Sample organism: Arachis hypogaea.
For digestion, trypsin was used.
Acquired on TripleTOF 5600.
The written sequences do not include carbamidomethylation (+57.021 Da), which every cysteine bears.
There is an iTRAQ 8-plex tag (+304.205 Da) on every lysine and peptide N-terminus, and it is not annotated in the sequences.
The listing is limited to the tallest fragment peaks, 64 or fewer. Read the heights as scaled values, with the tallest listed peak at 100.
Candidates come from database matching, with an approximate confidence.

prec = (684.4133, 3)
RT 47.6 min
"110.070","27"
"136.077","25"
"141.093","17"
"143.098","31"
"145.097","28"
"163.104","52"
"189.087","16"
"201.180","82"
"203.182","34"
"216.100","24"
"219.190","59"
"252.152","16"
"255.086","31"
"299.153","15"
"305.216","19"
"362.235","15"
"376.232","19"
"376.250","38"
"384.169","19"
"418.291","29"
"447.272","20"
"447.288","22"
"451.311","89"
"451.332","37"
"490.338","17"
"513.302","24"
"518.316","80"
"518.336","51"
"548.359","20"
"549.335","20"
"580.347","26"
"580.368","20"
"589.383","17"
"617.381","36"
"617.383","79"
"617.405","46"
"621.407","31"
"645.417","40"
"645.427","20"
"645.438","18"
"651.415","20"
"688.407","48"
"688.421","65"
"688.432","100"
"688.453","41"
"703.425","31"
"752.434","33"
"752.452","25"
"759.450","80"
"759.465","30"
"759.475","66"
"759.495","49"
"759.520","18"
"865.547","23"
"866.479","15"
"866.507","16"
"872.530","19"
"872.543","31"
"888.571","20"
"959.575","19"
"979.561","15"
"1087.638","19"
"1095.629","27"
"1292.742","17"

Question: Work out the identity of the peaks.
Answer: {"451.31": "y1", "580.37": "y2", "752.45": "y4", "376.25": "b1", "447.29": "b2", "518.32": "b3", "617.38": "b4", "688.43": "b5", "759.47": "b6", "872.54": "b7", "959.58": "b8", "1087.64": "b9", "490.34": "a3"}

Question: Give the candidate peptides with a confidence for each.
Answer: AAAVAALSQVLTAEK, probability 99%

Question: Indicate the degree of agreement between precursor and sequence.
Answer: The m/z should be 684.4155 in theory, so the error is -3.3 ppm.